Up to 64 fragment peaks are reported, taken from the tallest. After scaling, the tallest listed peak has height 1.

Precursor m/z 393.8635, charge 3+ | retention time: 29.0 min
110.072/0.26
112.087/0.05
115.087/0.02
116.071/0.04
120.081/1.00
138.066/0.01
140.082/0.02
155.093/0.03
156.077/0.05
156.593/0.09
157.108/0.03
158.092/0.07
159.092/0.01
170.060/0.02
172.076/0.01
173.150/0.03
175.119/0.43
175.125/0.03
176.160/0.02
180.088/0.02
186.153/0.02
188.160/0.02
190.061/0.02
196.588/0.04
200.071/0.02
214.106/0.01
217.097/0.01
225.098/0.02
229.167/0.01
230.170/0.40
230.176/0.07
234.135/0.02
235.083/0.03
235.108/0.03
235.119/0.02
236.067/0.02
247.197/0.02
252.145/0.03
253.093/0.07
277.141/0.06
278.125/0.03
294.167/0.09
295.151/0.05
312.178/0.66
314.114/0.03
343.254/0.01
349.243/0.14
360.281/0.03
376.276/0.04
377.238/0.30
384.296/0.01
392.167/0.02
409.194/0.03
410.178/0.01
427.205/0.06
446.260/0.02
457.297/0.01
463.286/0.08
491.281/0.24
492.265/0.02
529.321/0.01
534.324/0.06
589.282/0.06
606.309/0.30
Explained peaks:
175.119 y1 +R
312.178 y2 +H
156.593 y2++
427.205 y3 +D
214.106 y3++
377.238 b1 +[+229.1629]-F
491.281 b2 +N
606.309 b3 +D
157.108 y1-H2O
158.092 y1-NH3
294.167 y2-H2O
295.151 y2-NH3
409.194 y3-H2O
410.178 y3-NH3
589.282 b3-NH3
349.243 a1
463.286 a2
225.098 DH-CO internal
253.093 DH internal
110.072 H immonium
112.087 R-NH3 immonium
120.081 F immonium
230.170 intact tag
Proposed peptides:
* [+229.1629]-FNDFDHR, confident
PTMs: a TMT 6/10/11-plex tag on the N-terminus; Chemical formula: C50[13C]4H75N14[15N]O15; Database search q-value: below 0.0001; Taxon: Homo sapiens; Neutral mass: 1178.569 Da; Stretches of unproven order: none

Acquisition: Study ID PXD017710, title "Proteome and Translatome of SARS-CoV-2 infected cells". The sample originates from Homo sapiens. Sample details: run type: fraction series; material: cells; fraction: 3. enzyme=trypsin. The fragmentation method was HCD, and the measurements were made on Q Exactive HF.